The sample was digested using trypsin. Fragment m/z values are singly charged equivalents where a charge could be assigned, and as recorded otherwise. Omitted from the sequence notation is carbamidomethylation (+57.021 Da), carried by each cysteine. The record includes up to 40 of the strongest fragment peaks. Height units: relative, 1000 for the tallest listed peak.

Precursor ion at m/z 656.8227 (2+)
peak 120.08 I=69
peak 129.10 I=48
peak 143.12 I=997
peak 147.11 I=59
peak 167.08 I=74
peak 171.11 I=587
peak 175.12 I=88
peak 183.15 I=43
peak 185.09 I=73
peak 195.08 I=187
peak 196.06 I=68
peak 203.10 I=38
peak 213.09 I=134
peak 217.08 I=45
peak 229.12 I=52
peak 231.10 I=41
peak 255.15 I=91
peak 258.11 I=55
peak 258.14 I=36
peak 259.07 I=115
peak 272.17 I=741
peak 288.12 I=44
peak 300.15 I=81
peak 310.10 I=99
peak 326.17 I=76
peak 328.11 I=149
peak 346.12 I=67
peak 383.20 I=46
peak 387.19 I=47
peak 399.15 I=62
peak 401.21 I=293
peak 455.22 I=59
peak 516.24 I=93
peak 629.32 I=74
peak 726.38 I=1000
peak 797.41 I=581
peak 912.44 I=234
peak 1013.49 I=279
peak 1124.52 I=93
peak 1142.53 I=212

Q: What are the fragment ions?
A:
| m/z | ion |
|---|---|
| 175.12 | y(1) |
| 272.17 | y(2) |
| 401.21 | y(3) |
| 516.24 | y(4) |
| 629.32 | y(5) |
| 726.38 | y(6) |
| 1013.49 | y(9) |
| 1142.53 | y(10) |
| 171.11 | b(2) |
| 300.15 | b(3) |
| 255.15 | y(2)-NH3 |
| 383.20 | y(3)-H2O |
| 1124.52 | y(10)-H2O |
| 143.12 | a(2) |
| 203.10 | internal-ET-CO |
| 213.09 | internal-ET-H2O |
| 217.08 | internal-TD |
| 229.12 | internal-VE |
| 231.10 | internal-ET |
| 288.12 | internal-TDA |
| 326.17 | internal-PLD |
| 328.11 | internal-ETD-H2O |
| 346.12 | internal-ETD |
| 455.22 | internal-PLDE |

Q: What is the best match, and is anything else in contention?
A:
- AVETDAPLDEPR [99%]

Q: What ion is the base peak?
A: The ion y(6) gives the peak at m/z 726.38; it corresponds to the last 6 residues (PLDEPR), charge 1+.